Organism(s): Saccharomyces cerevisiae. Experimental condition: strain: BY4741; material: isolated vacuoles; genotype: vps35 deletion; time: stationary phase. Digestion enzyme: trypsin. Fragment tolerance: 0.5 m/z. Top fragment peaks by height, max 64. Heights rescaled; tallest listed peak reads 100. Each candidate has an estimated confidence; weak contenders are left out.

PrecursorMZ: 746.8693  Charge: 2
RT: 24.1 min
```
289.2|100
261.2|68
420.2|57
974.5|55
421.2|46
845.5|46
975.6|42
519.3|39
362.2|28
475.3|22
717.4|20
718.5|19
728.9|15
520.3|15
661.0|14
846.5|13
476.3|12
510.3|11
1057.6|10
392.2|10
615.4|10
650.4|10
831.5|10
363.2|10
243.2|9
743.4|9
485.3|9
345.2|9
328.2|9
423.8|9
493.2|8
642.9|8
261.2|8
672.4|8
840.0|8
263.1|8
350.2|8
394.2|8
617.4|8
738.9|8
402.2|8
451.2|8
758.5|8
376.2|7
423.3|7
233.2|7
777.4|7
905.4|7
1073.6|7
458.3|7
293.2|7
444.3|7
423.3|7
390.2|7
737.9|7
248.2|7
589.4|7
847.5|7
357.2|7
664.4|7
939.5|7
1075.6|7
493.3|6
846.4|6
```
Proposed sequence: (+26)-DFMVEQELLNTK
Assignment confidence: 80%
Alternative assignments: anything else (prob. 20%)
Peak identities: 289.2 -> b2, 261.2 -> a2, 420.2 -> b3, 974.5 -> y8, 845.5 -> y7, 975.6 -> y8 M+1, 519.3 -> b4, 362.2 -> y3, 475.3 -> y4, 717.4 -> y6, 520.3 -> b4 M+1, 392.2 -> a3, 363.2 -> y3 M+1, 345.2 -> y3-17, 402.2 -> b3-18, 758.5 -> b6-18, 423.3 -> y7^2, 905.4 -> b7, 1073.6 -> y9, 458.3 -> y4-17, 737.9 -> precursor-18^2, 248.2 -> y2, 846.4 -> y7 M+1